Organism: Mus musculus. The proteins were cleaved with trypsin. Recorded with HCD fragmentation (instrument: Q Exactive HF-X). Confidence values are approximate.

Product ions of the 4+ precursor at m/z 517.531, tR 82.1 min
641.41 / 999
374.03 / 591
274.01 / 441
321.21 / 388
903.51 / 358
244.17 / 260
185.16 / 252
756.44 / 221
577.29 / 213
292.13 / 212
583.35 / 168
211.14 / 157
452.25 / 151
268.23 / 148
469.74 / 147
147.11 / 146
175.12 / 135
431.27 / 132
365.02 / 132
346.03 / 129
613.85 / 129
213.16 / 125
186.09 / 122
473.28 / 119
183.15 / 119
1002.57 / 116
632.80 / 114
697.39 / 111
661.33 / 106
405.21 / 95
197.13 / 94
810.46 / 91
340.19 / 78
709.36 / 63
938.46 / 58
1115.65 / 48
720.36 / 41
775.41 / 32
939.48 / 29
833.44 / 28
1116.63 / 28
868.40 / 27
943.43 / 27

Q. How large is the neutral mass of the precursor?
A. Evaluating 4 × (m/z − 1.00728) gives 2066.095 Da.

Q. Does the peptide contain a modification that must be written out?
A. Nope.

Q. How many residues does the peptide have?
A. It has 17 residues.

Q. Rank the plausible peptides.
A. ANNTFLYQLVFDPIQRK
P(correct): 99%

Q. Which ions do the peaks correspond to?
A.
mz,ion
147.11,y1
183.15,internal PI-CO
185.16,internal LV-CO
186.09,b2
211.14,internal PI
213.16,internal LV
292.13,internal YQ
321.21,y5 2+
405.21,internal LYQ
431.27,y3
452.25,y7 2+
613.85,y10-NH3 2+
641.41,y5
661.33,b6
756.44,y6
903.51,y7
1002.57,y8
1115.65,y9

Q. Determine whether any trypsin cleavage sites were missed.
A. 1 in total, after R16.